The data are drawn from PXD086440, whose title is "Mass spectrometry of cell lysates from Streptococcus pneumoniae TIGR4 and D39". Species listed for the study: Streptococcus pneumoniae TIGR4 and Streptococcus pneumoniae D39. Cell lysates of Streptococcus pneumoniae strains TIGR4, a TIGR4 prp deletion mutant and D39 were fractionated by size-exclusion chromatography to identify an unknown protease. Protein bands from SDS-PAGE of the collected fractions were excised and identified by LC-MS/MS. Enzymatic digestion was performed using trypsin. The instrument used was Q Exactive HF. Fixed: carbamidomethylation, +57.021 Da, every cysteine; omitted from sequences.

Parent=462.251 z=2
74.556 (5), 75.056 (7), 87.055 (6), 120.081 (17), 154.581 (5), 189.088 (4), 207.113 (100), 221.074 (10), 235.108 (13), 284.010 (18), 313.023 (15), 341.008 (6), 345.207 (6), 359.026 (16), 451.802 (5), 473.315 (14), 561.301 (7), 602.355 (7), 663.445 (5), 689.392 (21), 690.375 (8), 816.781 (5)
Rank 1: SFSEGLRK [90%]
Mods: none | Formula: C40H66N12O13 | Bonds covered: 3 of 7 | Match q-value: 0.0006 | Protein match: Oligoendopeptidase F, putative (SPD_1571, A0A0H2ZPT7) | Residues: 214-221 | Species: Streptococcus pneumoniae | Precursor neutral mass: 922.487 Da | Residues the ladder does not order: S1-F2, G5-K8
Assignments:
  120.081 imm(F)
  207.113 a2
  235.108 b2
  345.207 y6^2+
  473.315 y4
  602.355 y5
  689.392 y6